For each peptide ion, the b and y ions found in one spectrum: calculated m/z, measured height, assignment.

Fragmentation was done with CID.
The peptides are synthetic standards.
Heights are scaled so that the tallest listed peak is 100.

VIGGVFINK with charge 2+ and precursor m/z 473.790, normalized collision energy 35
147.113; 1 "y(1)"
213.160; 24 "b(2)"
261.156; 3 "y(2)"
270.181; 2 "b(3)"
327.203; 2 "b(4)"
374.240; 3 "y(3)"
424.255; 5 "y(8)++"
426.271; 7 "b(5)"
521.308; 13 "y(4)"
573.340; 3 "b(6)"
620.377; 3 "y(5)"
677.398; 4 "y(6)"
686.424; 3 "b(7)"
734.420; 100 "y(7)"
800.466; 2 "b(8)"
847.504; 2 "y(8)"

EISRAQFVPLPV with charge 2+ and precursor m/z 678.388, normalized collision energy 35
215.139; 33 "y(2)"
328.223; 1 "y(3)"
425.276; 47 "y(4)"
514.780; 2 "b(9)++"
524.344; 11 "y(5)"
557.304; 4 "b(5)"
571.322; 12 "b(10)++"
613.866; 2 "y(11)++"
619.848; 13 "b(11)++"
685.363; 3 "b(6)"
832.431; 12 "b(7)"
931.500; 100 "b(8)"
1028.552; 1 "b(9)"
1141.636; 67 "b(10)"

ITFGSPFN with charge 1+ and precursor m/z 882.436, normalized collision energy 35
280.129; 3 "y(2)"
377.182; 100 "y(3)"
464.214; 11 "y(4)"
506.261; 9 "b(5)"
521.235; 11 "y(5)"
603.314; 4 "b(6)"
668.304; 53 "y(6)"
750.382; 24 "b(7)"
769.352; 6 "y(7)"

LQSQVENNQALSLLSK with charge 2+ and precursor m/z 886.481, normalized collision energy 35
329.182; 4 "b(3)"
347.229; 19 "y(3)"
457.241; 5 "b(4)"
460.313; 18 "y(4)"
547.345; 67 "y(5)"
556.309; 18 "b(5)"
608.830; 1 "y(11)++"
658.364; 5 "y(12)++"
660.429; 27 "y(6)"
685.352; 12 "b(6)"
722.394; 3 "y(13)++"
731.466; 32 "y(7)"
765.910; 71 "y(14)++"
799.394; 6 "b(7)"
829.939; 5 "y(15)++"
859.525; 19 "y(8)"
913.437; 3 "b(8)"
973.568; 25 "y(9)"
1041.496; 8 "b(9)"
1087.611; 50 "y(10)"
1112.533; 9 "b(10)"
1216.653; 100 "y(11)"
1225.617; 23 "b(11)"
1312.649; 8 "b(12)"
1315.722; 42 "y(12)"
1425.733; 13 "b(13)"
1443.780; 8 "y(13)"
1530.812; 41 "y(14)"
1538.817; 16 "b(14)"
1625.849; 6 "b(15)"

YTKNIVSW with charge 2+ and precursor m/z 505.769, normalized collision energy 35
205.097; 47 "y(1)"
254.132; 1 "b(4)++"
265.118; 11 "b(2)"
292.129; 98 "y(2)"
310.674; 1 "b(5)++"
360.208; 4 "b(6)++"
373.713; 4 "y(6)++"
391.198; 16 "y(3)"
393.213; 6 "b(3)"
403.724; 19 "b(7)++"
424.237; 4 "y(7)++"
618.325; 7 "y(5)"
620.340; 19 "b(5)"
719.409; 100 "b(6)"
746.420; 28 "y(6)"
806.441; 52 "b(7)"
847.467; 6 "y(7)"

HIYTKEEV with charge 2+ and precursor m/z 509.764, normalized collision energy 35
247.129; 2 "y(2)"
251.150; 52 "b(2)"
376.171; 2 "y(3)"
386.703; 5 "b(6)++"
414.214; 8 "b(3)"
451.224; 31 "b(7)++"
504.266; 3 "y(4)"
515.261; 5 "b(4)"
605.314; 8 "y(5)"
643.356; 7 "b(5)"
768.377; 100 "y(6)"
772.399; 5 "b(6)"
881.461; 18 "y(7)"
901.441; 2 "b(7)"

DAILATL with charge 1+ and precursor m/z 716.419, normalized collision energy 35
233.150; 1 "y(2)"
300.155; 15 "b(3)"
413.239; 18 "b(4)"
417.271; 9 "y(4)"
484.277; 72 "b(5)"
530.355; 4 "y(5)"
585.324; 100 "b(6)"

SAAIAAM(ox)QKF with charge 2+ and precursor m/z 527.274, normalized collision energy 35
159.076; 3 "b(2)"
166.086; 9 "y(1)"
230.114; 21 "b(3)"
294.181; 5 "y(2)"
343.198; 34 "b(4)"
356.178; 2 "y(6)++"
412.720; 3 "y(7)++"
414.235; 26 "b(5)"
422.240; 9 "y(3)"
444.734; 100 "b(9)++"
448.239; 22 "y(8)++"
483.758; 10 "y(9)++"
485.272; 25 "b(6)"
569.275; 15 "y(4)"
632.307; 8 "b(7)"
640.312; 30 "y(5)"
711.349; 64 "y(6)"
760.366; 13 "b(8)"
824.433; 13 "y(7)"
888.461; 44 "b(9)"
895.471; 8 "y(8)"

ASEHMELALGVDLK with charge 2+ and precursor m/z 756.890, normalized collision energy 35
260.197; 30 "y(2)"
288.119; 3 "b(3)"
358.221; 4 "y(7)++"
375.224; 23 "y(3)"
399.676; 3 "b(7)++"
414.763; 1 "y(8)++"
425.178; 14 "b(4)"
435.195; 1 "b(8)++"
474.292; 9 "y(4)"
479.284; 7 "y(9)++"
491.737; 1 "b(9)++"
520.247; 3 "b(10)++"
531.314; 58 "y(5)"
544.805; 4 "y(10)++"
556.218; 35 "b(5)"
569.782; 8 "b(11)++"
613.334; 97 "y(11)++"
627.295; 11 "b(12)++"
644.398; 49 "y(6)"
677.855; 20 "y(12)++"
683.837; 4 "b(13)++"
685.261; 47 "b(6)"
715.435; 66 "y(7)"
721.371; 22 "y(13)++"
798.345; 45 "b(7)"
828.519; 50 "y(8)"
869.382; 49 "b(8)"
957.562; 97 "y(9)"
982.466; 62 "b(9)"
1039.488; 27 "b(10)"
1088.602; 100 "y(10)"
1138.556; 38 "b(11)"
1225.661; 11 "y(11)"
1253.583; 66 "b(12)"
1366.667; 14 "b(13)"

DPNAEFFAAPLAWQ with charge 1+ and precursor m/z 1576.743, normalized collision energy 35
614.330; 35 "y(5)"
685.367; 21 "y(6)"
756.404; 6 "y(7)"
821.346; 6 "b(7)"
892.384; 15 "b(8)"
903.472; 7 "y(8)"
963.421; 88 "b(9)"
1050.541; 5 "y(9)"
1060.473; 1 "b(10)"
1173.557; 15 "b(11)"
1179.583; 1 "y(10)"
1244.595; 74 "b(12)"
1250.620; 1 "y(11)"
1364.663; 6 "y(12)"
1430.674; 100 "b(13)"
1461.716; 3 "y(13)"

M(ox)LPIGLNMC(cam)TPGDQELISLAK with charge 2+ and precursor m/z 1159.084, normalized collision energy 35
418.266; 5 "y(4)"
471.264; 2 "b(4)"
528.285; 1 "b(5)"
531.350; 2 "y(5)"
641.369; 4 "b(6)"
644.434; 1 "y(6)"
755.412; 2 "b(7)"
773.477; 2 "y(7)"
886.453; 4 "b(8)"
901.535; 5 "y(8)"
923.956; 2 "y(17)++"
1016.562; 2 "y(9)"
1029.024; 100 "y(19)++"
1046.483; 5 "b(9)"
1073.584; 3 "y(10)"
1147.531; 6 "b(10)"
1170.636; 25 "y(11)"
1271.684; 11 "y(12)"
1416.632; 3 "b(13)"
1431.715; 8 "y(13)"
1562.755; 8 "y(14)"
1676.798; 12 "y(15)"
1786.817; 1 "b(16)"
1789.882; 2 "y(16)"
1846.904; 7 "y(17)"
1899.901; 3 "b(17)"